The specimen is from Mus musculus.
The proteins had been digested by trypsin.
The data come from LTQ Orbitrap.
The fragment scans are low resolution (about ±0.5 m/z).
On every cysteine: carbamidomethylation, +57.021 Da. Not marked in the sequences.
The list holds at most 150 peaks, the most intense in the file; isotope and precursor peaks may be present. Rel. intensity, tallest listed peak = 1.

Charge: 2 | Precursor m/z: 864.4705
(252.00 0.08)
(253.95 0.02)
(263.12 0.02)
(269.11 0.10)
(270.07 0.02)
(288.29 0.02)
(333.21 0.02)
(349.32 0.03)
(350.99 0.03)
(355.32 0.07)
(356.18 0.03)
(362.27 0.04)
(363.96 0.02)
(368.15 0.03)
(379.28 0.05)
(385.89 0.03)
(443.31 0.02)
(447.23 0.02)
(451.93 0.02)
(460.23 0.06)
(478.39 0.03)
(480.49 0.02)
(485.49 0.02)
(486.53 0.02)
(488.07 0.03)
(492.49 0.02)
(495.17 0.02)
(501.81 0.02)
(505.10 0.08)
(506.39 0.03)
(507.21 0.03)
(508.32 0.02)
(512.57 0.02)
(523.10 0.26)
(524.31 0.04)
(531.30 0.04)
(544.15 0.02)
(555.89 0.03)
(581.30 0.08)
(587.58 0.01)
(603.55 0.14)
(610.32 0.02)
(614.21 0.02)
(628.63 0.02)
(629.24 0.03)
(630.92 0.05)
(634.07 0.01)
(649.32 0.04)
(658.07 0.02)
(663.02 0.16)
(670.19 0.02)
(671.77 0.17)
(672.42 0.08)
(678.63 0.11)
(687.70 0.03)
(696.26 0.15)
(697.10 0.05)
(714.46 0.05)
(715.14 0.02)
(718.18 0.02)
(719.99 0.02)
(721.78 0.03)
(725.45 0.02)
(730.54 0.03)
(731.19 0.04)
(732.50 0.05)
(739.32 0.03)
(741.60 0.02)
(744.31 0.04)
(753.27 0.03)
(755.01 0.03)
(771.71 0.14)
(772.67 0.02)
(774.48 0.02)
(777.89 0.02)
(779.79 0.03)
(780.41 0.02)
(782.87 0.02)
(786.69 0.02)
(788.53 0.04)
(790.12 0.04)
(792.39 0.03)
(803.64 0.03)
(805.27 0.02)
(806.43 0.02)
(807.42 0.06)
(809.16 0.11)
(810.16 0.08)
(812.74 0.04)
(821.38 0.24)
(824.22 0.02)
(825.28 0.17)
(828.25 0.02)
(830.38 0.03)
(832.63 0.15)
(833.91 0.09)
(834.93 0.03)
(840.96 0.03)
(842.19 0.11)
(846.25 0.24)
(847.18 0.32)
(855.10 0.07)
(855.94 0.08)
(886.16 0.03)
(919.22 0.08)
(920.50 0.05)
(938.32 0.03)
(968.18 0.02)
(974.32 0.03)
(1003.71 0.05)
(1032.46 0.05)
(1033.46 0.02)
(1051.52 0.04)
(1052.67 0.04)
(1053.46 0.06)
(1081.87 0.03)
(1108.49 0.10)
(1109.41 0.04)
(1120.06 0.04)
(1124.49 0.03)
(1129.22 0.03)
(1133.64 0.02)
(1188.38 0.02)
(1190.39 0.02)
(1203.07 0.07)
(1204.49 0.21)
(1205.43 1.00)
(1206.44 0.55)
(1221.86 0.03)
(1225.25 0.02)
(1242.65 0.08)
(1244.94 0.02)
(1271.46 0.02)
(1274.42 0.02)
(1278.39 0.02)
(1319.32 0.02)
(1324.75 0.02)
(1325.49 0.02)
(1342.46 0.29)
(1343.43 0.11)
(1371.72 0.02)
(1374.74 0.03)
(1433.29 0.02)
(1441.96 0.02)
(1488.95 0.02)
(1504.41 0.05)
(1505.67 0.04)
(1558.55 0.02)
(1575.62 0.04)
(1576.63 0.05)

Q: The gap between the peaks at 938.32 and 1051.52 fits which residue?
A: With a residue mass of 113.08, leucine or isoleucine (L/I) matches the gap of 113.20.

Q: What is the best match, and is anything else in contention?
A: NATVHPGLELPLMMAK(+6) - 0.99

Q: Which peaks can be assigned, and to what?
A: 269.11 is b3-H2O | 385.89 is b4 | 505.10 is b5-H2O | 523.10 is b5 | 603.55 is y11^2 | 671.77 is y12^2 | 696.26 is y6 | 697.10 is y6 isotope | 771.71 is y14^2 | 790.12 is b8 | 809.16 is y7 | 919.22 is b9 | 938.32 is y8 | 1032.46 is b10 | 1051.52 is y9 | 1108.49 is y10 | 1109.41 is y10 isotope | 1205.43 is y11 | 1206.44 is y11 isotope | 1242.65 is b12 | 1342.46 is y12 | 1343.43 is y12 isotope | 1504.41 is b14 | 1575.62 is b15